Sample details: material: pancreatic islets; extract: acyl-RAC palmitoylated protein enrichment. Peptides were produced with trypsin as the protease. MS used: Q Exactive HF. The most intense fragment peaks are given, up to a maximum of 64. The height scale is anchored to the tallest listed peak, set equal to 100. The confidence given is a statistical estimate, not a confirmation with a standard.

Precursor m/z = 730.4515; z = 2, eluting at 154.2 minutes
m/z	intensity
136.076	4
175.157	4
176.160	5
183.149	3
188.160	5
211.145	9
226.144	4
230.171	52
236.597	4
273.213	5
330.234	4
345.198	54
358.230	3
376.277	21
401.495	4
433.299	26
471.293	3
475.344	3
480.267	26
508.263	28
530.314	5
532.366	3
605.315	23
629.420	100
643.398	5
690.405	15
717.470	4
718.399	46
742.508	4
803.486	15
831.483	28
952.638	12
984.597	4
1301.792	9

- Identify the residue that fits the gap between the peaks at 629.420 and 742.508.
  The residue matching the gap of 113.088 is leucine or isoleucine (L/I), residue mass 113.084.

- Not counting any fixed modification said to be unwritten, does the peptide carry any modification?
  Yes (a TMT 6/10/11-plex tag on the N-terminus and a TMT 6/10/11-plex tag on K9).

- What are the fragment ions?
  629.420 = y4; 345.198 = b1; 230.171 = cleaved tag; 718.399 = b4; 831.483 = b5; 508.263 = b2; 480.267 = a2; 433.299 = y2; 605.315 = b3; 376.277 = y1; 690.405 = a4; 803.486 = a5; 952.638 = y7; 211.145 = internal PL; 136.076 = Imm-Y; 742.508 = y5; 532.366 = y3; 183.149 = internal PL-CO

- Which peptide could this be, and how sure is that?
  [TMT6plex]-DYPLIPVGK[TMT6plex]
Reliability: 0.99

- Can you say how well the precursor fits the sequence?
  Against the calculated m/z of 730.4499, the error is +2.2 ppm.

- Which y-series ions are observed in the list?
  y1, y2, y3, y4, y5 and y7.

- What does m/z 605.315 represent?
  Ion b3 is the peak at m/z 605.315: the first 3 residues (DYP), charge 1+.

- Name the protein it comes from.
  Catalase (Cat, P24270), residues 307 to 315 (shared; other genes: 1).